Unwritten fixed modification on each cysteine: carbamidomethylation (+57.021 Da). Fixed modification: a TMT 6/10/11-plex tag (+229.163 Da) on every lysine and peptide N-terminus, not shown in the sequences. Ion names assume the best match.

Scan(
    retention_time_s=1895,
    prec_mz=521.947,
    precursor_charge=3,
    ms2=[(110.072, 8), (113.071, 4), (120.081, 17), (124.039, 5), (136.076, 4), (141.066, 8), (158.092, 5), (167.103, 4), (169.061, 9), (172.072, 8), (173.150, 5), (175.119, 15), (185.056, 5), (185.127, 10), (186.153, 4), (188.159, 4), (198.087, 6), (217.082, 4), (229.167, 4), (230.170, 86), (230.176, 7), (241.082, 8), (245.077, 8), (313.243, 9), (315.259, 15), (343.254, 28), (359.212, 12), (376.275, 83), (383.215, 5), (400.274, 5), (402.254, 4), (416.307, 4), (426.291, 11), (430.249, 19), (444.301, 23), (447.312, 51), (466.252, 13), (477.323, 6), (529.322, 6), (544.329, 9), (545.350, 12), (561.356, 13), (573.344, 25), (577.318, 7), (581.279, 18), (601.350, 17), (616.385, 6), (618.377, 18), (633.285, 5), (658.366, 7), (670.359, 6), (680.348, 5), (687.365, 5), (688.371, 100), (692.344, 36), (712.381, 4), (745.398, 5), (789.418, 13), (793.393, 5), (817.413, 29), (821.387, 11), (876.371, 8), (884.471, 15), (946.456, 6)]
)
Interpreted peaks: 376.275 = y1, 447.312 = y2, 561.356 = y3, 618.377 = y4, 343.254 = b1, 444.301 = b2, 573.344 = b3, 688.371 = b4, 817.413 = b5, 946.456 = b6, 544.329 = y3-NH3, 601.350 = y4-NH3, 426.291 = b2-H2O, 670.359 = b4-H2O, 315.259 = a1, 416.307 = a2, 545.350 = a3, 789.418 = a5, 172.072 = internal-GN, 217.082 = internal-ED-CO, 245.077 = internal-ED, 230.170 = tag ion
Possible sequences:
1) LTEDEEGNAK (99%)
Modifications: only the fixed ones
Chemical formula: C60[13C]8H112N14[15N]2O25
Calculated monoisotopic mass: 1562.8194 Da
Share of listed intensity explained: 62%
Bond coverage: 9 of 9
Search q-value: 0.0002
Organism: Homo sapiens
Order taken from the database: none
Probable co-eluting peptide: EAFDEVDM(+15.99)AHR (3+), giving 175.119 = y1, 383.215 = y3, 430.249 = b2, 577.318 = b3, 692.344 = b4, 821.387 = b5

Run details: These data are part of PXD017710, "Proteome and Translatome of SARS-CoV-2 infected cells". Organism(s): Homo sapiens. Recorded for this sample: run type: fraction series; material: cells; fraction: 1. The proteins had been digested by trypsin. MS/MS on Q Exactive HF, fragmentation by HCD.